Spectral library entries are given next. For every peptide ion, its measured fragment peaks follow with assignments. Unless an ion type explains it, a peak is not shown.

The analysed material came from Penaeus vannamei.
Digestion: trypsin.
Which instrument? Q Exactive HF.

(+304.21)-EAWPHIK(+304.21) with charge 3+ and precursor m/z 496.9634
110.071 36 immonium H
159.092 70 immonium W
207.124 29 internal PH-CO
223.155 8 internal HI-CO
230.127 2 internal AW-CO
235.119 48 internal PH
251.149 7 internal HI
258.122 3 internal AW
305.209 10 tag ion
348.201 5 internal PHI
351.233 35 y3++
399.759 31 y4++
406.257 2 a1
434.252 47 b1
451.316 80 y1
463.243 22 b5++
477.299 10 a2
484.286 2 y5-NH3++
487.278 3 b2-H2O
491.286 5 precursor-NH3+++
505.290 100 b2
564.401 65 y2
663.376 33 a3
691.370 73 b3
701.458 23 y3
788.422 5 b4
798.513 13 y4
925.484 4 b5
Estimated confidence: very strong

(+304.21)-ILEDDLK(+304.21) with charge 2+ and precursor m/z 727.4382
102.055 14 immonium E
305.209 54 tag ion
390.298 16 a1
418.294 100 b1
451.316 85 y1
531.381 21 b2
564.401 31 y2
660.421 8 b3
679.425 13 y3
775.445 16 b4
794.455 7 y4
890.474 29 b5
923.480 9 y5
1003.552 10 b6
1036.589 19 y6
Estimated confidence: very strong